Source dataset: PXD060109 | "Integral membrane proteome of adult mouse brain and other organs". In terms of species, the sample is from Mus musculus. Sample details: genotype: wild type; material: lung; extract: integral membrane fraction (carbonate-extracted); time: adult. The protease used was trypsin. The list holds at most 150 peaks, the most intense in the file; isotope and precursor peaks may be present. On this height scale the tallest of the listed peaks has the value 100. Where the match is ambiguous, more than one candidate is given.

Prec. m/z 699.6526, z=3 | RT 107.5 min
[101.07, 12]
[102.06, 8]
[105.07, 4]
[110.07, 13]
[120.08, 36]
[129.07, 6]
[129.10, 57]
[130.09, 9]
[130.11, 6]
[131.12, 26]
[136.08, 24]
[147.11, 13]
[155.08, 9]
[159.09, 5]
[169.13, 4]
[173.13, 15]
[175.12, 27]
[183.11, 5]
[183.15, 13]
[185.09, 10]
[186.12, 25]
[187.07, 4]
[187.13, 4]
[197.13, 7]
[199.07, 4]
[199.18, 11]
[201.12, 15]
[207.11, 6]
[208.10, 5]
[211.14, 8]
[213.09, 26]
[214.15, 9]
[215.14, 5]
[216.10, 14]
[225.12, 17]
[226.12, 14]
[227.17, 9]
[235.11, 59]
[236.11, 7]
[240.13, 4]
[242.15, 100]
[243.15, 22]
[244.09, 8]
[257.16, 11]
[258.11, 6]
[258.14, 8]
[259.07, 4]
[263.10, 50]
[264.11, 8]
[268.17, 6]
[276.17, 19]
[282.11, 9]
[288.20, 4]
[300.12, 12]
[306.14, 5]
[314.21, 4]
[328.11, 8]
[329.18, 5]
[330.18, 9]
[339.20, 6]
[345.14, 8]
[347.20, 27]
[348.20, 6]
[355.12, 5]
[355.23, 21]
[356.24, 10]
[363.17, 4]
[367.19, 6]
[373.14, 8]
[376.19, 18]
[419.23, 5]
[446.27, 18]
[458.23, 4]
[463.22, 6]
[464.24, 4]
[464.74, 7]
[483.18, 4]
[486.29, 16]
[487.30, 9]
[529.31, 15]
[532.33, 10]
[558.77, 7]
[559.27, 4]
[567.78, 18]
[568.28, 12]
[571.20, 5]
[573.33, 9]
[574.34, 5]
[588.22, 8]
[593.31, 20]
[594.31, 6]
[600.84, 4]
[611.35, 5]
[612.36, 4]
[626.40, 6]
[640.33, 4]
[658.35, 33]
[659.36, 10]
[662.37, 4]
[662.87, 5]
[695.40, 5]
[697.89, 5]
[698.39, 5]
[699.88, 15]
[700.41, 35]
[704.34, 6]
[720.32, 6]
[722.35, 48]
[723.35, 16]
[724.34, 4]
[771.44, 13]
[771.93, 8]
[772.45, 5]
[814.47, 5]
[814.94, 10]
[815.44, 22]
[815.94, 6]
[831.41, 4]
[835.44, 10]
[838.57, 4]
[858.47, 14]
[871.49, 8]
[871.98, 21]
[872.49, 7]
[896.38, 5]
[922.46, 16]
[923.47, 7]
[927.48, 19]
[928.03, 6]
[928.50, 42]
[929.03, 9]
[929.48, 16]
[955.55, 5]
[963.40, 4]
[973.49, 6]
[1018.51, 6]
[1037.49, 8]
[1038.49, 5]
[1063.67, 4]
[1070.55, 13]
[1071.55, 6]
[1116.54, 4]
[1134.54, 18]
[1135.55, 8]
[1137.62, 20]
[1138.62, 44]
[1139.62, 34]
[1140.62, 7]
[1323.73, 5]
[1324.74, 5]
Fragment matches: 101.07 immonium Q, 102.06 immonium E, 120.08 immonium F, 175.12 y1, 235.11 a2, 236.11 a2 isotope, 244.09 int(GAD), 258.11 int(EGA), 263.10 b2, 264.11 b2 isotope, 276.17 y2, 282.11 int(PDS-H2O), 300.12 int(PDS), 328.11 int(DPD), 329.18 int(LSQ), 345.14 int(SQE), 347.20 y3, 373.14 int(EGAD), 376.19 b3, 446.27 y4, 463.22 b4, 529.31 y5-CH4SO, 558.77 y10-H2O 2+, 559.27 y10-H2O 2+ isotope, 567.78 y10 2+, 568.28 y10 2+ isotope, 593.31 y5, 594.31 y5 isotope, 658.35 y6-CH4SO, 659.36 y6-CH4SO isotope, 704.34 y6-H2O, 720.32 b6, 722.35 y6, 723.35 y6 isotope, 771.44 y7-CH4SO, 835.44 y7, 922.46 y8, 923.47 y8 isotope, 963.40 b9, 973.49 y9-CH4SO, 1037.49 y9, 1038.49 y9 isotope, 1070.55 y10-CH4SO, 1071.55 y10-CH4SO isotope, 1116.54 y10-H2O, 1134.54 y10, 1135.55 y10 isotope
Candidates, best first:
#1 DFLSQEGADPDSIEM[Oxidation]VATR | very strong, 99%
Mods: oxidation on M15; Molecular formula: C87H137N23O35S; Calculated mass: 2095.9368 Da; Error: -0.4 ppm; Share of listed intensity explained: 37%; Bond coverage: 14 of 18; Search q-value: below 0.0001; Protein: Laminin subunit beta-2 (Lamb2, Q61292); Taxon: Mus musculus; Observed mass: 2095.936 Da; Residues the ladder does not order: D1-F2, Q5-E6, G7-D9
Apparently also in the isolation window: IQILSFAGKPLPQESPIEK (3+), giving 147.11 y1, 242.15 b2, 355.23 b3, 486.29 y4, 927.48 y8, 1137.62 y10